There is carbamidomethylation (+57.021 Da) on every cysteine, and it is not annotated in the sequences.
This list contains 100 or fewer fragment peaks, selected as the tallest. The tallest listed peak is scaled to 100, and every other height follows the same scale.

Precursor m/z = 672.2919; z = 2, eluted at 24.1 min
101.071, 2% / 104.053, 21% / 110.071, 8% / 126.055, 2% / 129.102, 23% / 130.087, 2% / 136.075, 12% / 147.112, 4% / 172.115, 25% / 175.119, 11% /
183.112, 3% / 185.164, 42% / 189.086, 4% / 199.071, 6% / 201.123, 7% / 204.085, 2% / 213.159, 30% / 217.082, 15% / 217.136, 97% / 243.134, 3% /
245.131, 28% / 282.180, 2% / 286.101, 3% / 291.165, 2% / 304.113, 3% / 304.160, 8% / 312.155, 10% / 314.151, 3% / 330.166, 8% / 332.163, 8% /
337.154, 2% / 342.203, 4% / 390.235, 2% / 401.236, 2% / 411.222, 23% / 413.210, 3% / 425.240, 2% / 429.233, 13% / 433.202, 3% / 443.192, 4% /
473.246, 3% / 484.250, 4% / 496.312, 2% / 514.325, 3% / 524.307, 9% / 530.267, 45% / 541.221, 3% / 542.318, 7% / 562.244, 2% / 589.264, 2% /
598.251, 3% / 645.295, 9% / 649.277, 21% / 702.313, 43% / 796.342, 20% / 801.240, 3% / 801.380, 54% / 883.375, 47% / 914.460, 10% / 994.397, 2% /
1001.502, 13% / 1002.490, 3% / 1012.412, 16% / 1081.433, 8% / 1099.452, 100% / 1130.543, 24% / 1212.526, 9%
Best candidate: MLSESFSEEER
Match confidence: 0.99
Could also be: none
Modified residues: none | Formula: C55H86N14O23S | Theoretical neutral mass: 1342.5711 Da | Precursor mass error: -1.4 ppm | Share of listed intensity explained: 51% | Backbone bonds with an ion: 10 of 10 | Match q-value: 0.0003 | Measured neutral mass: 1342.569 Da
Fragment annotation: {"y9": 1099.45, "a2": 217.14, "y7": 883.38, "b2": 245.13, "y5": 649.28, "imm M": 104.05, "y6": 796.34, "y8": 1012.41, "SE internal": 217.08, "y1": 175.12, "LSE-H2O internal": 312.16, "y10": 1212.53, "b3": 332.16, "LSE internal": 330.17, "y2": 304.16, "y9-H2O": 1081.43, "LS internal": 201.12, "SE-H2O internal": 199.07, "SE-CO internal": 189.09, "b4-H2O": 443.19, "SES internal": 304.11, "y3": 433.20, "y10-NH3(2+)": 598.25, "SES-H2O internal": 286.10, "b3-H2O": 314.15, "y9-H2O(2+)": 541.22, "LS-H2O internal": 183.11, "y4": 562.24, "y8-H2O": 994.40}

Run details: Comparative proteomics of salivary glands from two phytophagous stink bugs, the invasive brown marmorated stink bug and the native southern green stink bug, to characterise salivary proteins potentially involved in plant-insect interactions. Salivary glands were dissected from mature females of each species and analysed by LC-MS/MS. The sample: material: salivary glands (mature females); extract: soluble protein, trypsin digest. Digestion of the proteins employed trypsin. These spectra were measured on Q Exactive Plus.